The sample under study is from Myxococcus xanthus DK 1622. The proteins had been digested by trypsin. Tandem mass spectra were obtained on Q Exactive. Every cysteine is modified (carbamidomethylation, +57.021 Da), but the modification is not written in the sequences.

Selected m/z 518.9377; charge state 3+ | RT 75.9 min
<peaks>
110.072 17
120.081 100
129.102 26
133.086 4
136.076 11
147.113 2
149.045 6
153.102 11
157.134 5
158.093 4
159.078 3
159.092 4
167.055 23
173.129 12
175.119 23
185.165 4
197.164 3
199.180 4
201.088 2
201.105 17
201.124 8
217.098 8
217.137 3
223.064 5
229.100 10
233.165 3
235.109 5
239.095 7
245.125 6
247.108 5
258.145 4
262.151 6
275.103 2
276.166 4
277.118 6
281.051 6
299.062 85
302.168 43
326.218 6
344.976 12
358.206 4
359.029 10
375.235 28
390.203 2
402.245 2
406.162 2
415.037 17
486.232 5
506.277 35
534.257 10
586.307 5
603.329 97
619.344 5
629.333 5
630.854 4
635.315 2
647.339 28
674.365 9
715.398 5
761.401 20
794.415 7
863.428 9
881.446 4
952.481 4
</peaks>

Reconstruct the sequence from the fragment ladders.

The neutral mass of the precursor (m/z 518.9377, 3+) is 1553.791 Da.

y series, read from the C-terminus, starting from water plus a proton (19.018):
y1 175.119: +156.101 = R
y2 262.151: +87.032 = S
y3 375.235: +113.084 = L/I
y4 506.277: +131.042 = M
y5 603.329: +97.052 = P
y6 674.365: +71.036 = A
y7 761.401: +87.036 = S
Step from the last y ion to MH+: 793.40 = a gap, left open

b series, N-terminal end first, starting from the mass of a proton (1.007):
b2 258.145: +257.138 = a gap, perhaps E + K, or R + T
b4 534.257: +276.112 = a gap, perhaps E + F
b5 647.339: +113.082 = L/I
b6 794.415: +147.076 = F
b7 881.446: +87.031 = S
b8 952.481: +71.035 = A

Reading, N- to C-terminus: <gap 257.138><gap 276.112>LFSAPMLSR (unresolved stretches are given as masses). L = Leu or Ile.

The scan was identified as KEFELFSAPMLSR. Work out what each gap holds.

KE weighs 257.138, for the gap of 257.138.
FE weighs 276.111, for the gap of 276.112.
Calculated mass 1553.791 Da; observed 1553.791 Da.

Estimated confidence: 0.99
Identified fragments: imm(F) at 120.08, y5+ at 603.33, y5++ at 302.17, y4+ at 506.28, b5+ at 647.34, y3+ at 375.24, y1+ at 175.12, y7+ at 761.40, int PM-CO at 201.11, int LS-CO at 173.13, int PM at 229.10, b4+ at 534.26, y6+ at 674.37, b7-H2O+ at 863.43, int FS-H2O at 217.10, int LS at 201.12, b6+ at 794.42, int EF at 277.12, y2-NH3+ at 245.13, y2+ at 262.15, b5-H2O+ at 629.33, int FS at 235.11, a5+ at 619.34, y5-NH3+ at 586.31, y1-NH3+ at 158.09, b2+ at 258.15, b7+ at 881.45, y3-NH3+ at 358.21, b8+ at 952.48, int SA at 159.08, int EFE at 406.16, int FEL at 390.20